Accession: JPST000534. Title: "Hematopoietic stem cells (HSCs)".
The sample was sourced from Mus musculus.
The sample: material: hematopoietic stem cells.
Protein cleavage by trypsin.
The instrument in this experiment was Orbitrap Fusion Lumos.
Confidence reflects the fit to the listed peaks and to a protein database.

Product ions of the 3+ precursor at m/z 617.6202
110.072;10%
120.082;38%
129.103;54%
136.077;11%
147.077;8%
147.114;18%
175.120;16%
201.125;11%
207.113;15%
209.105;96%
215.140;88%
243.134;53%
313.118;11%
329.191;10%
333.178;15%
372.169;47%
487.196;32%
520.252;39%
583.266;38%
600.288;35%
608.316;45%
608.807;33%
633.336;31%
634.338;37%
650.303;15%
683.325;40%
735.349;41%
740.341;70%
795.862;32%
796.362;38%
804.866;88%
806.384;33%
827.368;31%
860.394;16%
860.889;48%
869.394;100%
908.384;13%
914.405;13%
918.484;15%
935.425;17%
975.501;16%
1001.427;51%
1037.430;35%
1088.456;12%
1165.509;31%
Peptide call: IEENSLKEEESTEGEK
Reliability: 99%
Error: -2.2 ppm
Explained intensity: 52%
Bond coverage: 10 of 15
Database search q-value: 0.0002
Neutral mass: 1849.839 Da
Peak assignments:
* 129.103 = y1-H2O
* 147.114 = y1
* 201.125 = int(SL)
* 215.140 = a2
* 243.134 = b2
* 333.178 = y3
* 583.266 = y10^2
* 650.303 = y6
* 683.325 = y12^2
* 740.341 = y13^2
* 795.862 = y14-H2O^2
* 796.362 = y14-NH3^2
* 804.866 = y14^2
* 860.394 = y15-H2O^2
* 860.889 = y15-NH3^2
* 869.394 = y15^2
* 908.384 = y8
* 1037.430 = y9
* 1165.509 = y10